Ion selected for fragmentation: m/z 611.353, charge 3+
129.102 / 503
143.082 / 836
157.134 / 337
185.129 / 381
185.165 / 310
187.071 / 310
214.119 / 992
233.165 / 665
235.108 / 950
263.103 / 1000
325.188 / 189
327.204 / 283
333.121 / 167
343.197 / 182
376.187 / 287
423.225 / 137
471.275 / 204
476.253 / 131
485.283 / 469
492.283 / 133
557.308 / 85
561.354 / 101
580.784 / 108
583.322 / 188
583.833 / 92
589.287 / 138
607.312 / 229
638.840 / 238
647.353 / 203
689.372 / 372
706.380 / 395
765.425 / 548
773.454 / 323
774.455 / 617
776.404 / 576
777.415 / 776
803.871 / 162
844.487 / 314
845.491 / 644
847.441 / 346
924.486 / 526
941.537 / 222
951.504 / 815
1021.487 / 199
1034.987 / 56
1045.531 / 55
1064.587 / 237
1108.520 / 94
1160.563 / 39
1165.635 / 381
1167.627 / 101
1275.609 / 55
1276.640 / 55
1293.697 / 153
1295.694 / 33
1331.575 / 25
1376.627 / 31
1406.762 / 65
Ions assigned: 214.12 (b3), 143.08 (b2), 951.50 (y7), 845.49 (y14^2), 765.43 (y6), 1165.64 (y9), 327.20 (b4), 638.84 (y10-NH3^2), 1064.59 (y8), 647.35 (y10^2), 325.19 (internal LQT-H2O), 583.32 (y9^2), 343.20 (internal LQT), 1293.70 (y10), 476.25 (y7^2)
Assignment: AAALVLQTIWGYKELR (99%)
Modifications: none
Chemical formula: C86H138N22O22
Explained intensity: 33%
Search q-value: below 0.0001
Protein match: Catenin delta-1 (Ctnnd1, P30999)
Taxon: Mus musculus
Measured neutral mass: 1831.037 Da
Residues whose order the peaks leave open: V5-L6, G11-R16
Looks chimeric with: EGIFAVDTMLK (2+, m/z 612.32): 187.07 (b2), 492.28 (y4), 607.31 (y5), 706.38 (y6), 777.42 (y7), 924.49 (y8)

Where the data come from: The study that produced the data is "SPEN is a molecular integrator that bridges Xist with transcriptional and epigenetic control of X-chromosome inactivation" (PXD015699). This sample is of Mus musculus origin. The sample: material: nuclear extract; extract: GFP-trap immunoprecipitate. Proteolysis was carried out with trypsin. Spectra from Q Exactive HF-X, fragmentation method HCD.